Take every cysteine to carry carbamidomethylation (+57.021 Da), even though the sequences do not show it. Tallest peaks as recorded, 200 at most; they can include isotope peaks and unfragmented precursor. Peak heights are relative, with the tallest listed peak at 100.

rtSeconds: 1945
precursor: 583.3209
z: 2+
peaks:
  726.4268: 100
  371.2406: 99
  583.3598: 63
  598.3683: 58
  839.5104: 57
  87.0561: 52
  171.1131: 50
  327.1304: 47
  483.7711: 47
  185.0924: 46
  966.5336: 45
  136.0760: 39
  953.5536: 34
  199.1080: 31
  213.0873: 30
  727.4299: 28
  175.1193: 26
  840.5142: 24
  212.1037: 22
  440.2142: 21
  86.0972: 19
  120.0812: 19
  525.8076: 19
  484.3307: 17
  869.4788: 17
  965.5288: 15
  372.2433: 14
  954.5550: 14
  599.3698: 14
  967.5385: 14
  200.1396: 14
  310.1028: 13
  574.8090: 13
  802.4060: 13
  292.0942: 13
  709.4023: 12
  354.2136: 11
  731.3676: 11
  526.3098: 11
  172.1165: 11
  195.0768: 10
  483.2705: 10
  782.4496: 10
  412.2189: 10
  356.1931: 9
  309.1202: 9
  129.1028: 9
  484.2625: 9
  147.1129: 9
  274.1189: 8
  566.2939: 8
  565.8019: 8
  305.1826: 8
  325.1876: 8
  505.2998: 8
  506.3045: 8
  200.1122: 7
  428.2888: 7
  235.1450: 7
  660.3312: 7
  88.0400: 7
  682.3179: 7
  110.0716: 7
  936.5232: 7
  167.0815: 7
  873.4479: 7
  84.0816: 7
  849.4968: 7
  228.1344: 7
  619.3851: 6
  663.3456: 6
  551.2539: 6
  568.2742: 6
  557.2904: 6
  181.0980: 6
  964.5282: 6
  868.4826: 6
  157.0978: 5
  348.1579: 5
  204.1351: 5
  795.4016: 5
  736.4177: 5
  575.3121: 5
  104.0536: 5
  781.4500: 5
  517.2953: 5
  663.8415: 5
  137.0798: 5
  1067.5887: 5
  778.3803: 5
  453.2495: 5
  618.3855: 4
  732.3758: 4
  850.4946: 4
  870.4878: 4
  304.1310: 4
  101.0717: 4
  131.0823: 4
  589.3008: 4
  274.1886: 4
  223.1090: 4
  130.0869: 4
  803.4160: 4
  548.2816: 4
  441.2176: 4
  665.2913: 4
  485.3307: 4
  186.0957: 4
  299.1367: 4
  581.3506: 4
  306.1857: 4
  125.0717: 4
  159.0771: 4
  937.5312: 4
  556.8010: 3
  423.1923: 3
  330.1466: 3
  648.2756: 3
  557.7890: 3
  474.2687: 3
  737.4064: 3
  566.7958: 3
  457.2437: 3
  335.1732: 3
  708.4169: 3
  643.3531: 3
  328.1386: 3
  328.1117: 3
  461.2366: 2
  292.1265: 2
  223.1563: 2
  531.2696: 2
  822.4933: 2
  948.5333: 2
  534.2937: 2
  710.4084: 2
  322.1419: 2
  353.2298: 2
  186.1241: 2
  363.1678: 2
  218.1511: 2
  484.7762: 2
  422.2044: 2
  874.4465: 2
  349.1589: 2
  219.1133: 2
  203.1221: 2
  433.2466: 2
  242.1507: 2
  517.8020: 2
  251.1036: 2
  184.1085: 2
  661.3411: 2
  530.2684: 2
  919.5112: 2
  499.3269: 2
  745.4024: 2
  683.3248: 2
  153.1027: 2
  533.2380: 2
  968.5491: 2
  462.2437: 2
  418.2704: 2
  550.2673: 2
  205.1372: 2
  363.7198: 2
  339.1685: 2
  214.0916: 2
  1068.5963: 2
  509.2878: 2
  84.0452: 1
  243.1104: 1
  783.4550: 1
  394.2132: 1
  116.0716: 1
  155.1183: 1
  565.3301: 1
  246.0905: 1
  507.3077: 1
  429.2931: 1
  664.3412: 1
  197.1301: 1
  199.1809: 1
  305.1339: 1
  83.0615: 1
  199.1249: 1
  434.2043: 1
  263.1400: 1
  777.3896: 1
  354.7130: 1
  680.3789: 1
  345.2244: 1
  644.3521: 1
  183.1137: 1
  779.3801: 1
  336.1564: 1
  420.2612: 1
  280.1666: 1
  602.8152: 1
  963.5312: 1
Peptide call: DPNLQNIPVR (secure, 99%)
PTMs: none
Molecular formula: C50H84N16O16
Monoisotopic mass: 1164.6251 Da
Error: +1.8 ppm
Cleavages seen: 9 of 9
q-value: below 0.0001
Source protein: DNA polymerase I (polA, A0A6L9JLA7)
Neutral mass: 1164.627 Da
Order not fixed by the main ion series: none
Assignments: immonium Q-NH3 at 84.0452, immonium L/I at 86.0972, immonium N at 87.0561, a1 at 88.0400, immonium Q at 101.0717, y1 at 175.1193, int(PN-CO) at 184.1085, a2 at 185.0924, a2 isotope at 186.0957, b2-H2O at 195.0768, int(PV) at 197.1301, int(NL-CO) at 200.1396, int(PN) at 212.1037, b2 at 213.0873, b2 isotope at 214.0916, int(NL) at 228.1344, int(LQ) at 242.1507, int(QN) at 243.1104, y2 at 274.1886, a3 at 299.1367, b3-H2O at 309.1202, b3-NH3 at 310.1028, int(PNL) at 325.1876, b3 at 327.1304, b3 isotope at 328.1386, y3-H2O at 353.2298, y3-NH3 at 354.2136, int(NLQ) at 356.1931, y6 2+ at 363.7198, y3 at 371.2406, y3 isotope at 372.2433, a4 at 412.2189, y7 2+ at 420.2612, b4-H2O at 422.2044, b4-NH3 at 423.1923, b4 at 440.2142, b4 isotope at 441.2176, int(PNLQ) at 453.2495, y9-NH3 2+ at 517.2953, y9-NH3 2+ isotope at 517.8020, y9 2+ at 525.8076, y9 2+ isotope at 526.3098, b5-H2O at 550.2673, b5 at 568.2742, p-NH3 2+ at 574.8090, p-NH3 2+ isotope at 575.3121, y5 at 598.3683, y5 isotope at 599.3698, b6-NH3 at 665.2913, int(PNLQNI) at 680.3789, b6 at 682.3179, b6 isotope at 683.3248, y6-NH3 at 709.4023, y6-NH3 isotope at 710.4084, y6 at 726.4268, y6 isotope at 727.4299, b7-H2O at 777.3896, b7-NH3 at 778.3803, b7-NH3 isotope at 779.3801, b7 at 795.4016, y7 at 839.5104, y7 isotope at 840.5142, y8-NH3 at 936.5232, y8-NH3 isotope at 937.5312, y8 at 953.5536, y8 isotope at 954.5550

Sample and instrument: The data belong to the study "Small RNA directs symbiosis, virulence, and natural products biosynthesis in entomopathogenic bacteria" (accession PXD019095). The sample derives from Photorhabdus laumondii. Enzymatic digestion was performed using trypsin. The spectra were recorded on Q Exactive.